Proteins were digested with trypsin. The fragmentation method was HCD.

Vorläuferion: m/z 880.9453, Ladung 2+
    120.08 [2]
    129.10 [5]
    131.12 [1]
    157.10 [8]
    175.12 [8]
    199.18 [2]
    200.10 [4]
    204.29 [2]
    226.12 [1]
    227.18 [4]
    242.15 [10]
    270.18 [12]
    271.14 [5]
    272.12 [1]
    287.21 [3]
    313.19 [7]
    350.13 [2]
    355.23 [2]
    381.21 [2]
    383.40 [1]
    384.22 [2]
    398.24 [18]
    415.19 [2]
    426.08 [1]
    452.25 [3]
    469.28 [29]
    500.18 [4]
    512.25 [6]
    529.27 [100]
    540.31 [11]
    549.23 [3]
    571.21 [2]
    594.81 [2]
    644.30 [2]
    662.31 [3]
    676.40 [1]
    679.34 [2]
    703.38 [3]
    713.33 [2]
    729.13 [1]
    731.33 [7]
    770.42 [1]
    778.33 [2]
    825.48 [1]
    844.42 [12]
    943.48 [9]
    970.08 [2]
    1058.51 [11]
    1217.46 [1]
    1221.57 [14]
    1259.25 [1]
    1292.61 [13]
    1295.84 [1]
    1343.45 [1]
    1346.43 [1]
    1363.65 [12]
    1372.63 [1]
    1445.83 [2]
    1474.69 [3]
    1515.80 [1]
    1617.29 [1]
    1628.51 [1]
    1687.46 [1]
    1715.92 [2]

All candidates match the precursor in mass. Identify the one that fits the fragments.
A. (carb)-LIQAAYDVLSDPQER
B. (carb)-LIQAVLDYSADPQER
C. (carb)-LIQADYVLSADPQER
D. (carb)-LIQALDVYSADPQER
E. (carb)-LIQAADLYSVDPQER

(carb)-LIQAAYDVLSDPQER, listed as A.

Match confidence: 99%
Marked peaks: 175.12: y_1 +R | 529.27: y_4 +PQE | 644.30: y_5 +D | 731.33: y_6 +S | 844.42: y_7 +L | 943.48: y_8 +V | 1058.51: y_9 +D | 1221.57: y_10 +Y | 1292.61: y_11 +A | 1363.65: y_12 +A | 157.10: b_1 +(carb)-L | 270.18: b_2 +I | 398.24: b_3 +Q | 469.28: b_4 +A | 540.31: b_5 +A | 703.38: b_6 +Y | 415.19: y_3-NH3 | 512.25: y_4-NH3 | 713.33: y_6-H2O | 1474.69: y_13-NH3 | 381.21: b_3-NH3 | 452.25: b_4-NH3 | 129.10: a_1 | 200.10: int. QA | 226.12: int. PQ | 242.15: int. IQ | 271.14: int. QAA | 313.19: int. IQA | 350.13: int. AYD | 384.22: int. IQAA